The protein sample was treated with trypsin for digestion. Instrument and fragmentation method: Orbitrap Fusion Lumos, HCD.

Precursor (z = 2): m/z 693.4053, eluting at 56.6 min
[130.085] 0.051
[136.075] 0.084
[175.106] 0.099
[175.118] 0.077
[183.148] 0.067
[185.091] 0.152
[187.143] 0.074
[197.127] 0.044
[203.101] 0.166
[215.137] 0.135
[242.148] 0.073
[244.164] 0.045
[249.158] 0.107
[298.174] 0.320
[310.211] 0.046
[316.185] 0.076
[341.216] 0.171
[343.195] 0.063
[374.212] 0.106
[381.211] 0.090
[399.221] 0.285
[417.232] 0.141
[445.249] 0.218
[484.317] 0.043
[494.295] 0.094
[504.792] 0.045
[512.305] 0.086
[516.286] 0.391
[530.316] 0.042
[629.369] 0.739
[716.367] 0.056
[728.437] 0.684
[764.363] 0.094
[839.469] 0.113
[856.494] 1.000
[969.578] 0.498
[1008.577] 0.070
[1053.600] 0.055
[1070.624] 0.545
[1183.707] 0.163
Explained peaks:
175.118 y1
374.212 y3
445.249 y4
516.286 y5
629.369 y6
728.437 y7
856.494 y8
969.578 y9
1070.624 y10
1183.707 y11
203.101 b2
316.185 b3
417.232 b4
530.316 b5
839.469 y8-NH3
1053.600 y10-NH3
185.091 b2-H2O
298.174 b3-H2O
399.221 b4-H2O
512.305 b5-H2O
175.106 a2
187.143 int(TL-CO)
197.127 int(TL-H2O)
215.137 int(TL)
242.148 int(LQ)
341.216 int(LQV)
343.195 int(TLQ)
Best candidate: TTLTLQVIAAAQR (prob. 99%)
Explained intensity: 88%
Bond coverage: 10 of 12
Order taken from the database: A11-Q12